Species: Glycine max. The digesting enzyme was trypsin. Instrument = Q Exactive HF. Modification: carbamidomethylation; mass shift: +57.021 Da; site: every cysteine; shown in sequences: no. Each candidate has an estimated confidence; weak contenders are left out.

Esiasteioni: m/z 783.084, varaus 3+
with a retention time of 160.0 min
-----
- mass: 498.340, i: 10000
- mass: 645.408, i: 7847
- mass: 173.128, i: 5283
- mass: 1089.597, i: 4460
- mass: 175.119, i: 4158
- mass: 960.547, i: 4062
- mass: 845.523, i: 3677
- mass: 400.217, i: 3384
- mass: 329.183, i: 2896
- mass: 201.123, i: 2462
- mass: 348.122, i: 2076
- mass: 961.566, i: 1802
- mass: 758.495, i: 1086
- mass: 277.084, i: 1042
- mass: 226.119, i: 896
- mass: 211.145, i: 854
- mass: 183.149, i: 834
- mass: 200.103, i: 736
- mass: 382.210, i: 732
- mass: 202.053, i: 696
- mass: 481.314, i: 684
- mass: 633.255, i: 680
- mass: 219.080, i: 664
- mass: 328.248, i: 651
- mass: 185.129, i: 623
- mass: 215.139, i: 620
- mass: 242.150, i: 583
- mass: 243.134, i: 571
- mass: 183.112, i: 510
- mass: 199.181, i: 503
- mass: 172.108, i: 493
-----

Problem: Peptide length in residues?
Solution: Residues: 21.

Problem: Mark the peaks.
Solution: internal QA-28 at 172.108, a2 at 173.128, y1 at 175.119, b2-18 at 183.112, internal PL-28 at 183.149, internal AL at 185.129, internal QA at 200.103, b2 at 201.123, internal PL at 211.145, internal LE-28 at 215.139, internal AM(ox) at 219.080, internal IQ at 242.150, internal LE at 243.134, internal M(ox)E at 277.084, b3 at 329.183, internal AM(ox)E at 348.122, b4-18 at 382.210, b4 at 400.217, y4-17 at 481.314, y4 at 498.340, y5 at 645.408, y6 at 758.495, y7 at 845.523, y8 at 960.547, y9 at 1089.597

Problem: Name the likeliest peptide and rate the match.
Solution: SIQALEGVAM(ox)ELEDSLFPLLR - 0.90

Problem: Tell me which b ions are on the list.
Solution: b2, b3 and b4.

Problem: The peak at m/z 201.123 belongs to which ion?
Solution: The signal at m/z 201.123 corresponds to b2, namely the first 2 residues (SI), charge 1+.